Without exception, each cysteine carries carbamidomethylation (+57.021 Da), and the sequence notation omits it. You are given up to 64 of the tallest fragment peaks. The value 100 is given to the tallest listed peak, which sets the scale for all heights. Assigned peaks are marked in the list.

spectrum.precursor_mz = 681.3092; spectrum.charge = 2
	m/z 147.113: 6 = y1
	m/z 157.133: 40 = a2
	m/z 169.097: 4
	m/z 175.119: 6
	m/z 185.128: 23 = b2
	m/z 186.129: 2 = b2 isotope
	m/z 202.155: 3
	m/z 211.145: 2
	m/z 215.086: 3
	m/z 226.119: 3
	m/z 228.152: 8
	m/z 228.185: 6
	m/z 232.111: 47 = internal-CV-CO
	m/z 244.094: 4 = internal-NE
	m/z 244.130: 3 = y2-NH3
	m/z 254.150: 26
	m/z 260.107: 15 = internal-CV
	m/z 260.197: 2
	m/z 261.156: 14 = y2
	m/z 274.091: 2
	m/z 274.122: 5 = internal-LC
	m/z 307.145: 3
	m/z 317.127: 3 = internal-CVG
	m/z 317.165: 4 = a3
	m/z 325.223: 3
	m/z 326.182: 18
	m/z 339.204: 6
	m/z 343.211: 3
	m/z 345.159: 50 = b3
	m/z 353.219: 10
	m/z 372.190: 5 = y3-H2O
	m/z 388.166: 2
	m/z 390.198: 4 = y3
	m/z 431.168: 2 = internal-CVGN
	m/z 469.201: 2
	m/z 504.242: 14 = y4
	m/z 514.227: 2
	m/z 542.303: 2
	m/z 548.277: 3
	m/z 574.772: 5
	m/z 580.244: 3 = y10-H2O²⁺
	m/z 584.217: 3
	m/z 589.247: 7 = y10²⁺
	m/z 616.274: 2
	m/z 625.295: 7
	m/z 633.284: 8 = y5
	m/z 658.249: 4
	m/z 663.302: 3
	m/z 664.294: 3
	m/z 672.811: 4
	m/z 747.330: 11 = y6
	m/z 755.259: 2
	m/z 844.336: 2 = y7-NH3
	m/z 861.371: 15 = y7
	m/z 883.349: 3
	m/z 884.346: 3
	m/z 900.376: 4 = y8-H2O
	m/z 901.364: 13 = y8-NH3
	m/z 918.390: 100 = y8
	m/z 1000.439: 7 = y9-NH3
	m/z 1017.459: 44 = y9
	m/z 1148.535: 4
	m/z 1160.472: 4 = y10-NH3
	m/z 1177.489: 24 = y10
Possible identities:
1) ALCVGNNENENK - secure, 99%
Elemental formula: C53H88N18O22S
Theoretical neutral mass: 1360.6041 Da
Error: -0.2 ppm
Share of listed intensity explained: 75%
Protein match: Lactotransferrin (LTF, O77811)
Residues: 509-520
Protein's organism: Equus caballus
Observed mass: 1360.604 Da
Termini: one end was not made by the enzyme
Residues whose order the peaks leave open: A1-L2

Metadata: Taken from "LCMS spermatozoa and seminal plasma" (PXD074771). The sample under study is from Equus caballus. Sample details: material: seminal plasma. Peptides were generated by digestion with trypsin. The measurements used Q Exactive HF as the mass spectrometer and HCD for fragmentation.